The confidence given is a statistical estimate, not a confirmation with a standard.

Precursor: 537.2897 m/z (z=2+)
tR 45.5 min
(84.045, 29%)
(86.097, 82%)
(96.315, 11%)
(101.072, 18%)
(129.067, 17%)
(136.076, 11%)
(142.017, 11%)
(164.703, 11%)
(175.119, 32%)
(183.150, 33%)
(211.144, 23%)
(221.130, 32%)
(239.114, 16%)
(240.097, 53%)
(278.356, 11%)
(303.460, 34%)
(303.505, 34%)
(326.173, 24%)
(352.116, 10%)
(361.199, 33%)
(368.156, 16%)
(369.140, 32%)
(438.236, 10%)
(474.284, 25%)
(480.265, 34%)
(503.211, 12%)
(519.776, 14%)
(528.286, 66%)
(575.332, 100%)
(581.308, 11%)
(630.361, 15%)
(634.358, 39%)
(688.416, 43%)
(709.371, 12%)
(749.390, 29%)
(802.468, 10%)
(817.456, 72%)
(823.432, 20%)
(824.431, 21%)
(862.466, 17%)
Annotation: 175.12 y(1) +R, 361.20 y(2) +W, 474.28 y(3) +L, 575.33 y(4) +T, 688.42 y(5) +I, 817.46 y(6) +E, 239.11 b(2)-H2O, 240.10 b(2)-NH3, 368.16 b(3)-H2O, 369.14 b(3)-NH3, 101.07 a(1), 528.29 parent-H2O²⁺, 84.05 E-H2O immonium, 86.10 L/I immonium
Possible peptides:
#1 QQEITLWR (prob. 99%)
Modified residues: none; Monoisotopic mass: 1072.5665 Da; Intensity explained: 55%; Bond coverage: 6 of 7; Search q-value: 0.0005; Species: Drosophila melanogaster; Residues whose order the peaks leave open: none

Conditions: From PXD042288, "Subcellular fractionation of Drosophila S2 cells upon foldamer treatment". Sample species: Drosophila melanogaster. The protease used was trypsin. These are HCD spectra acquired on Q Exactive HF.